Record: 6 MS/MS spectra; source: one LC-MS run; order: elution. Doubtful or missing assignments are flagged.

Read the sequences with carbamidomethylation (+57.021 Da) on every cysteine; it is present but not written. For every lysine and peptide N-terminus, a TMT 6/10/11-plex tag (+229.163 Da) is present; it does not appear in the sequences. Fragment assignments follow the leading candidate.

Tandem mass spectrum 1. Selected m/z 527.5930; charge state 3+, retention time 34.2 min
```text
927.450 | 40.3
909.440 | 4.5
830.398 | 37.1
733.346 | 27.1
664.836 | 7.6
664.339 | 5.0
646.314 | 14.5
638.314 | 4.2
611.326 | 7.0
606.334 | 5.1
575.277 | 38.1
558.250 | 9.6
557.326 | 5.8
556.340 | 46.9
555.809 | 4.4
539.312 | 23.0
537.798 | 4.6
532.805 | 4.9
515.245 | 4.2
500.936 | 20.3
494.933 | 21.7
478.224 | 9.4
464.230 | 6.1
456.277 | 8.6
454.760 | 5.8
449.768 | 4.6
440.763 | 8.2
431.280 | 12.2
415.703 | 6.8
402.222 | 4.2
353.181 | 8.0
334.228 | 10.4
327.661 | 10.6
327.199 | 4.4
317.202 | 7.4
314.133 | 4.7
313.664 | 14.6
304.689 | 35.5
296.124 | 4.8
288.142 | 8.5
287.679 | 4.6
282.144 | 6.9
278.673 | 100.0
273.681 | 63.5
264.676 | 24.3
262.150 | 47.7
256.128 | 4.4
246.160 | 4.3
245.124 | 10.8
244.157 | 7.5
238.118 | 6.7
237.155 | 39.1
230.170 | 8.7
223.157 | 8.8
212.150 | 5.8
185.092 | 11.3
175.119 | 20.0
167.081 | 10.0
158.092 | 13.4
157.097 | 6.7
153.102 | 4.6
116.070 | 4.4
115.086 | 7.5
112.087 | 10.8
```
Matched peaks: b3-H3PO4++ = 278.673; y2+ = 262.150; b3-H3PO4+ = 556.340; b2++ = 237.155; y1+ = 175.119; y1-NH3+ = 158.092; PS internal = 185.092; Imm-R-NH3 = 112.087; y2-NH3+ = 245.124; b3++ = 327.661; PS-H2O internal = 167.081; whole tag = 230.170; b2-NH3+ = 456.277; PPSA internal = 353.181; b1+ = 317.202; PPS internal = 282.144; PSA-H2O internal = 238.118; PS-CO internal = 157.097; b7-H3PO4++ = 454.760; y9-NH3+ = 909.440; PSA internal = 256.128; b4-H3PO4++ = 327.199
Leading candidate: SRT(ph)PPSAPSQSR as its M+1 isotope
Estimated probability: 45%

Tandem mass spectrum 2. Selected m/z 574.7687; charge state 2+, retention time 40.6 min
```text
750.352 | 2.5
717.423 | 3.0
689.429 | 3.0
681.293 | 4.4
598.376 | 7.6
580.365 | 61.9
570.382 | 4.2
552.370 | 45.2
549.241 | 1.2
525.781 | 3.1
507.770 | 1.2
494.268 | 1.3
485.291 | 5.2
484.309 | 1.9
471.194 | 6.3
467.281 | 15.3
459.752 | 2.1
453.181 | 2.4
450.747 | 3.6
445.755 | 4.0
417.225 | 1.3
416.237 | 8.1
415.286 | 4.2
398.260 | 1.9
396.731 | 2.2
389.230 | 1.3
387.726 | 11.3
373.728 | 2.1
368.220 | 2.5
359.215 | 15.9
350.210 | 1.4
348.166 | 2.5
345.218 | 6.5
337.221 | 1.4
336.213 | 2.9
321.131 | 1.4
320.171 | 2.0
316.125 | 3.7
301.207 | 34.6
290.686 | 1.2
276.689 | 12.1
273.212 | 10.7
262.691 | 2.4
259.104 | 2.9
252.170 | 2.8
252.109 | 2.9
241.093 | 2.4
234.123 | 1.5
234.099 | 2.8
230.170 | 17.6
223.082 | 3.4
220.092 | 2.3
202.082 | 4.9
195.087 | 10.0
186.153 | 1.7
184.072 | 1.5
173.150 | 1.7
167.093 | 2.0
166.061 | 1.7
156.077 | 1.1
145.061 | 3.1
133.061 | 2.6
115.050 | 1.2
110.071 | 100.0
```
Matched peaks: Imm-H = 110.071; b4-H3PO4+ = 580.365; b1+ = 301.207; whole tag = 230.170; b5-H3PO4++ = 359.215; b3-H3PO4+ = 467.281; b6-H3PO4++ = 387.726; a1+ = 273.212; HG internal = 195.087; b7-H3PO4++ = 416.237; y6+ = 471.194; y3-H2O+ = 202.082; y5-H2O+ = 316.125; precursor-H3PO4++ = 525.781; GS internal = 145.061; b5-H3PO4+ = 717.423; y4-H2O+ = 259.104; HGG internal = 252.109; y2+ = 133.061; y9-H3PO4+ = 750.352; y6-H2O+ = 453.181; y3+ = 220.092; b8-H3PO4++ = 459.752; HG-CO internal = 167.093; b2+ = 398.260; y2-H2O+ = 115.050
Leading candidate: APS(ph)IHGGSGG
Estimated probability: 98%
PTMs: phosphorylation on S3; Elemental formula: C42[13C]4H75N13[15N]O18P; Calculated mass: 1147.5226 Da; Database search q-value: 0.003; Source protein: Keratin, type I cytoskeletal 19 (KRT19, P08727); Location: 33-42; Order taken from the database: S3-I4, H5-G7

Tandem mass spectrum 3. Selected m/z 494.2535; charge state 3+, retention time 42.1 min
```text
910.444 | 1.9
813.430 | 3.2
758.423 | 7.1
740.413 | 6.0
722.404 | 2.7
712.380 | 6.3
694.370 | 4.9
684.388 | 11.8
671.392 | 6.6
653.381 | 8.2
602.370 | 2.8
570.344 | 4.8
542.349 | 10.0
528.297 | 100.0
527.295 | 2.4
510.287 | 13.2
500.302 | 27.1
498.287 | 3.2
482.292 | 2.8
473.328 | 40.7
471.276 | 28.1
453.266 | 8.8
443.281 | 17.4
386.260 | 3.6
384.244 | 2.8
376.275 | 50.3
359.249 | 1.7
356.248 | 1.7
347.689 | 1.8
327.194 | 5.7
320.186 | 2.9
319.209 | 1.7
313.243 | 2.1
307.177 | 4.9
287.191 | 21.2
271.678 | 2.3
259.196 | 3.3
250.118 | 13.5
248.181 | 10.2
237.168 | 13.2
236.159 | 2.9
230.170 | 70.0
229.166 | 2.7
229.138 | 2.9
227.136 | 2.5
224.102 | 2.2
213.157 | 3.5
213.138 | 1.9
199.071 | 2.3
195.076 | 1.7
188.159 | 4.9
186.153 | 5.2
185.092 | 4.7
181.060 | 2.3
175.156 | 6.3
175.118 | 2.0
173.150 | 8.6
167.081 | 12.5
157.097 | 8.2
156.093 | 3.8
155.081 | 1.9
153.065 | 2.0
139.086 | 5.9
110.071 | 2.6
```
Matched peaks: b4+ = 528.297; whole tag = 230.170; y1+ = 376.275; y2+ = 473.328; b3+ = 471.276; a4+ = 500.302; b1+ = 287.191; a3+ = 443.281; b4-H2O+ = 510.287; y2++ = 237.168; PS-H2O internal = 167.081; a6+ = 684.388; y3-H3PO4+ = 542.349; b3-H2O+ = 453.266; PS-CO internal = 157.097; y5-H3PO4+ = 758.423; y4-H3PO4+ = 671.392; b6+ = 712.380; b6-H2O+ = 694.370; PS internal = 185.092; a1+ = 259.196; b2+ = 384.244; y3-H3PO4++ = 271.678; b8-H3PO4+ = 910.444; GP internal = 155.081; y1-NH3+ = 359.249; a2+ = 356.248
Leading candidate: GPSGPSES(ph)PK
Estimated probability: 98%
PTMs: phosphorylation on S8; Elemental formula: C55[13C]8H104N13[15N]2O23P; Calculated mass: 1479.7376 Da; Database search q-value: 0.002; Source protein: Chromosome alignment-maintaining phosphoprotein 1 (CHAMP1, Q96JM3); Location: 500-509; Order taken from the database: P5-S6, E7-S8

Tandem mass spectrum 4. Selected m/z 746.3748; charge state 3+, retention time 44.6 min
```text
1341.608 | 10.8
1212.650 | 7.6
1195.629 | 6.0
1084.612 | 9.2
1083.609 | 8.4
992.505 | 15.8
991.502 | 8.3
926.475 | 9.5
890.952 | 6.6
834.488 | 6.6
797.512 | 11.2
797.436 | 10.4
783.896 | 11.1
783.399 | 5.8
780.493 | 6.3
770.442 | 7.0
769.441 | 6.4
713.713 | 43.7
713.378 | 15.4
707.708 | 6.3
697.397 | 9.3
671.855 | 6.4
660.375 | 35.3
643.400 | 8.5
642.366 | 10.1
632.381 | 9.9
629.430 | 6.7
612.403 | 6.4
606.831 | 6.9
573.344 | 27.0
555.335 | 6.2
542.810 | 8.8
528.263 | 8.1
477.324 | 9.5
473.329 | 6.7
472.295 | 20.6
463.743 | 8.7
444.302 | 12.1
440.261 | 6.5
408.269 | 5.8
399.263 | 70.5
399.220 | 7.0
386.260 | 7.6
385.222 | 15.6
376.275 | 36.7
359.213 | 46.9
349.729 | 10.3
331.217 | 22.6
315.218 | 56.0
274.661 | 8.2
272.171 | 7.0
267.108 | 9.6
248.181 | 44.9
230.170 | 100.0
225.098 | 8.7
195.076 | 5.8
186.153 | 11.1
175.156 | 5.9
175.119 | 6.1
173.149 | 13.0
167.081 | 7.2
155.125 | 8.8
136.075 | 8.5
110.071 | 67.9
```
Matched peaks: whole tag = 230.170; y5-H3PO4++ = 399.263; Imm-H = 110.071; y3++ = 315.218; b1+ = 359.213; precursor-H3PO4+++ iso1 = 713.713; y1+ = 376.275; b4+ = 660.375; b3+ = 573.344; a1+ = 331.217; b2+ = 472.295; y6-H2O+ = 992.505; precursor-H3PO4+++ = 713.378; a2+ = 444.302; y5-H3PO4+ = 797.512; y13-H3PO4++ iso1 = 783.896; b11+ = 1341.608; b5+ = 797.436; y4-H3PO4++ = 349.729; b4-H2O+ = 642.366; a4+ = 632.381; HE internal = 267.108; b6+ = 926.475; y9-H3PO4+ iso1 = 1084.612; SH internal = 225.098; b6++ = 463.743; y9-H3PO4+ = 1083.609; b7++ = 528.263; y10-H3PO4+ = 1212.650; b5++ = 399.220; a5+ iso1 = 770.442; y10-H3PO4++ = 606.831; y3+ = 629.430; a5+ = 769.441; y3-NH3+ = 612.403; b3-H2O+ = 555.335; y13-H3PO4++ = 783.399
Leading candidate: EITSHEEGGGDVS(ph)PRK as its M+1 isotope
Estimated probability: 99%
PTMs: phosphorylation on S13; Elemental formula: C85[13C]8H153N24[15N]2O35P; Calculated mass: 2235.0938 Da; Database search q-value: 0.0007; Source protein: Isoform 3 of Ligand-dependent corepressor (LCOR, Q96JN0-3); Location: 571-586; Order taken from the database: G8-D11, V12-S13, P14-R15

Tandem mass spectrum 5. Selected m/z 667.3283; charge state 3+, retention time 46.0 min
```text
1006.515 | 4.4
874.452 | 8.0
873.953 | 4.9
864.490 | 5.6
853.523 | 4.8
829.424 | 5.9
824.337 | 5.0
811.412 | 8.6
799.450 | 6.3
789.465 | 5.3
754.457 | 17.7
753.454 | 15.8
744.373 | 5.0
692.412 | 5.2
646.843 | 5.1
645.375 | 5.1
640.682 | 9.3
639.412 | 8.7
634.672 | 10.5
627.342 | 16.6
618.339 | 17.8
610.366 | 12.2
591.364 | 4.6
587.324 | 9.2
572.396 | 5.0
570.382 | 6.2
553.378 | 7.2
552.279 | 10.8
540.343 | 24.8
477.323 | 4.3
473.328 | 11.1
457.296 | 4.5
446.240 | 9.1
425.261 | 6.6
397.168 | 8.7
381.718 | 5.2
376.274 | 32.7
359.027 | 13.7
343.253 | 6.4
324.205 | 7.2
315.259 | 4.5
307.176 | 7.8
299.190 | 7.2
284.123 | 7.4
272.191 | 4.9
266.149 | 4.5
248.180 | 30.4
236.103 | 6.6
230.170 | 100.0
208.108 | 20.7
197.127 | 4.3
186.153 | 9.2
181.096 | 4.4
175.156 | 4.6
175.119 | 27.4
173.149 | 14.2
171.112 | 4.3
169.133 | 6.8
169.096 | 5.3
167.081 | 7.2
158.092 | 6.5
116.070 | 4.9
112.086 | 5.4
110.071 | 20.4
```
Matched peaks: whole tag = 230.170; y1+ = 376.274; y7++ = 552.279; precursor-H3PO4+++ = 634.672; y5++ = 446.240; y5-NH3+ = 874.452; y3++ = 324.205; b1+ = 343.253; b6-H3PO4+ = 799.450; Imm-R-NH3 = 112.086; y4++ = 381.718; b4+ = 645.375; a1+ = 315.259; b2+ = 457.296
Leading candidate: INSTAT(ph)PDQ(deam)DRDK
Estimated probability: 75%

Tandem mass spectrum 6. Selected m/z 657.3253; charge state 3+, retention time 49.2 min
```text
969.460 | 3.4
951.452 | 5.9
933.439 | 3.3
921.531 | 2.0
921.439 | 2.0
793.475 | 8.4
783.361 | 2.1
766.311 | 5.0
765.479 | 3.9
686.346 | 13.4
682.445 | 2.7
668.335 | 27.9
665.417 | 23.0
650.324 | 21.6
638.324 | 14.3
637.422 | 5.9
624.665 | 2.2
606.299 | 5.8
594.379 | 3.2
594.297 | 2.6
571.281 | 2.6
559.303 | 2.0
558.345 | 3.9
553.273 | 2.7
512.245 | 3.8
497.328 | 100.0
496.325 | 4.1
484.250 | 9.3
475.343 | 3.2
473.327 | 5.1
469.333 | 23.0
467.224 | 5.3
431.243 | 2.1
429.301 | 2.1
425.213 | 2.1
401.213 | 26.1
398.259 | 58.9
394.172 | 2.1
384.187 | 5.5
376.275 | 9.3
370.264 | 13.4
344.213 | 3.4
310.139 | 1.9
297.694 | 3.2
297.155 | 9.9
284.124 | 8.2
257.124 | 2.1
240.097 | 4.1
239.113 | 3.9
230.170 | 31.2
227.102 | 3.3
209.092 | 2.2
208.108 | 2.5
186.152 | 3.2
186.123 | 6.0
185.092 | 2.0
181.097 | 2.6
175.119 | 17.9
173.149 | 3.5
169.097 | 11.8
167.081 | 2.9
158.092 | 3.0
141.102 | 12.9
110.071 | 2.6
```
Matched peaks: b3+ = 497.328; b2+ = 398.259; whole tag = 230.170; y6-H3PO4+ = 668.335; y3+ = 401.213; b5+ = 665.417; a3+ = 469.333; y1+ = 175.119; a2+ = 370.264; PA-CO internal = 141.102; PA internal = 169.097; PAQ internal = 297.155; y4-H3PO4+ = 484.250; b6+ = 793.475; PAD internal = 284.124; a5+ = 637.422; y9-H3PO4+ = 951.452; y3-NH3+ = 384.187; y6+ = 766.311; a6+ = 765.479; PE internal = 227.102; b4+ = 594.379; y1-NH3+ = 158.092; PS-H2O internal = 167.081; y5-H3PO4+ = 571.281; PE-H2O internal = 209.092; precursor-H3PO4+++ = 624.665; QQ internal = 257.124; PAQQ internal = 425.213; y7-H3PO4+ = 783.361; b7+ = 921.531; PS internal = 185.092
Leading candidate: PAVPAQQPADPST(ph)PER
Estimated probability: 95%
PTMs: phosphorylation on T13; Elemental formula: C79[13C]4H134N22[15N]O30P; Calculated mass: 1968.9509 Da; Source protein: Zinc finger protein 185 (ZNF185, O15231); Location: 435-450; Order taken from the database: P1-A2, P8-D10, P11-T13, P14-E15

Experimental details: Sample from Homo sapiens. Cells treated with JPH203 for 1 day; proteins digested, TMT-labelled, phosphopeptides enriched by immobilized metal affinity chromatography (IMAC) or whole proteome analysed; fractionated; LC-MS/MS on Q Exactive with MS2-based TMT quantitation. Sample details: strain: HuCCT1; material: biliary tract cancer cells; extract: IMAC phosphopeptide enrichment. Digest: trypsin. Note that the instrument was Q Exactive.